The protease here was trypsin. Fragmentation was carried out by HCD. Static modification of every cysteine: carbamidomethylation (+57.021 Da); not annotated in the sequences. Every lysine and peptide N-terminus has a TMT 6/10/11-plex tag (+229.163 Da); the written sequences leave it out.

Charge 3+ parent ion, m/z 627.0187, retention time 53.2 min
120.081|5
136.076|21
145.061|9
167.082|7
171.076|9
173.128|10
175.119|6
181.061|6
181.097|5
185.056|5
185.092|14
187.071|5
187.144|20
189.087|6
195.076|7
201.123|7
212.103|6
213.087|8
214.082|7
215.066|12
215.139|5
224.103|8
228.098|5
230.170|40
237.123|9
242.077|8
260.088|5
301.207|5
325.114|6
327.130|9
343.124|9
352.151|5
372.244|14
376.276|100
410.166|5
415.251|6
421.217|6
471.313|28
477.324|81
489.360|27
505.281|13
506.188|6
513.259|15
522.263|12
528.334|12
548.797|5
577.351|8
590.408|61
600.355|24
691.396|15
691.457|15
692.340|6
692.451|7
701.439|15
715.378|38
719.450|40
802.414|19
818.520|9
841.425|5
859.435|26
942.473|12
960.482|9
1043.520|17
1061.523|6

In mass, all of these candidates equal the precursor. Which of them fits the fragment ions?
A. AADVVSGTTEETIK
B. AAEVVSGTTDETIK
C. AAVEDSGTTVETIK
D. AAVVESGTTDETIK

Select C (AAVEDSGTTVETIK).

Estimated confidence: firm, 99%
Peak annotations: 145.061 internal-SG, 173.128 internal-TV-CO, 187.144 internal-TI-CO, 201.123 internal-TV, 215.139 internal-TI, 230.170 whole tag, 242.077 internal-DSG-H2O, 260.088 internal-DSG, 301.207 b1, 372.244 b2, 376.276 y1, 471.313 b3, 489.360 y2, 590.408 y3, 600.355 b4, 701.439 y4-H2O, 715.378 b5, 719.450 y4, 802.414 b6, 818.520 y5, 841.425 b7-H2O, 859.435 b7, 942.473 b8-H2O, 960.482 b8, 1043.520 b9-H2O, 1061.523 b9